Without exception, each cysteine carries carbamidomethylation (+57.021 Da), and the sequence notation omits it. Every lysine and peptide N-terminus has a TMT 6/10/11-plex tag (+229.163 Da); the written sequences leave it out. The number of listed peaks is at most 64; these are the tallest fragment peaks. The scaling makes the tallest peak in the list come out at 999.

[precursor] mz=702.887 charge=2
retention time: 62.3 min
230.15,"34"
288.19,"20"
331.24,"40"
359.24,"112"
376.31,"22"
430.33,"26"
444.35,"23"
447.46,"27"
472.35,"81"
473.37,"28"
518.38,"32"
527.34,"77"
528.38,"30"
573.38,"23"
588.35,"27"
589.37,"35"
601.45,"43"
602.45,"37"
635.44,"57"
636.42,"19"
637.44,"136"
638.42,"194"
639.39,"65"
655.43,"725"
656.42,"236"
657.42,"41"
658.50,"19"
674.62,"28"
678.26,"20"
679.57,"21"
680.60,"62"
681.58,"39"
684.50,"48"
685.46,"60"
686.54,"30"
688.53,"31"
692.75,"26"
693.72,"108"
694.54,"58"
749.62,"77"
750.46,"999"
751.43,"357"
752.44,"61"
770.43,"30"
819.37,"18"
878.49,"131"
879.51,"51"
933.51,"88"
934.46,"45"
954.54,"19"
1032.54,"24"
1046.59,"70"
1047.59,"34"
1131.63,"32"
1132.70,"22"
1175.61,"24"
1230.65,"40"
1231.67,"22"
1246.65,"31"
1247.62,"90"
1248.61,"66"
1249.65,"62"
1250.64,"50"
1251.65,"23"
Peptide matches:
* EIYDQPGVVR (0.99)
PTMs: only the fixed ones | Molecular formula: C60[13C]4H102N15[15N]O19 | Share of listed intensity explained: 75% | Bonds covered: 9 of 9 | Protein: Glutamine--fructose-6-phosphate aminotransferase [isomerizing] (glmS, Q31QV3) | Position in protein: 265-274 | Protein's organism: Synechococcus elongatus
Fragment assignments:
230.15,"34" [?]
288.19,"20" [?]
331.24,"40" [a1]
359.24,"112" [b1]
376.31,"22" [?]
430.33,"26" [y4]
444.35,"23" [a2]
447.46,"27" [?]
472.35,"81" [b2]
473.37,"28" [b2 isotope]
518.38,"32" [?]
527.34,"77" [y5]
528.38,"30" [y5 isotope]
573.38,"23" [?]
588.35,"27" [?]
589.37,"35" [?]
601.45,"43" [?]
602.45,"37" [?]
635.44,"57" [b3]
636.42,"19" [b3 isotope]
637.44,"136" [y6-H2O]
638.42,"194" [y6-NH3]
639.39,"65" [y6-NH3 isotope]
655.43,"725" [y6]
656.42,"236" [y6 isotope]
657.42,"41" [?]
658.50,"19" [?]
674.62,"28" [?]
678.26,"20" [?]
679.57,"21" [?]
680.60,"62" [?]
681.58,"39" [?]
684.50,"48" [?]
685.46,"60" [?]
686.54,"30" [?]
688.53,"31" [?]
692.75,"26" [?]
693.72,"108" [precursor-H2O++]
694.54,"58" [?]
749.62,"77" [?]
750.46,"999" [b4]
751.43,"357" [b4 isotope]
752.44,"61" [?]
770.43,"30" [y7]
819.37,"18" [?]
878.49,"131" [b5]
879.51,"51" [b5 isotope]
933.51,"88" [y8]
934.46,"45" [y8 isotope]
954.54,"19" [?]
1032.54,"24" [b7]
1046.59,"70" [y9]
1047.59,"34" [y9 isotope]
1131.63,"32" [b8]
1132.70,"22" [b8 isotope]
1175.61,"24" [?]
1230.65,"40" [b9]
1231.67,"22" [b9 isotope]
1246.65,"31" [?]
1247.62,"90" [?]
1248.61,"66" [?]
1249.65,"62" [?]
1250.64,"50" [?]
1251.65,"23" [?]

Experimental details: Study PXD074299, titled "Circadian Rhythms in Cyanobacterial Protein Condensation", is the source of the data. Organism(s): Synechococcus elongatus PCC 7942 = FACHB-805. Conditions of this sample: strain: PCC 7942; time: dawn; extract: soluble supernatant fraction. The proteins underwent trypsin digestion. The spectra come from Orbitrap Fusion Lumos, and fragmentation was by CID. Fragment masses are of low resolution, good to about 0.5 m/z.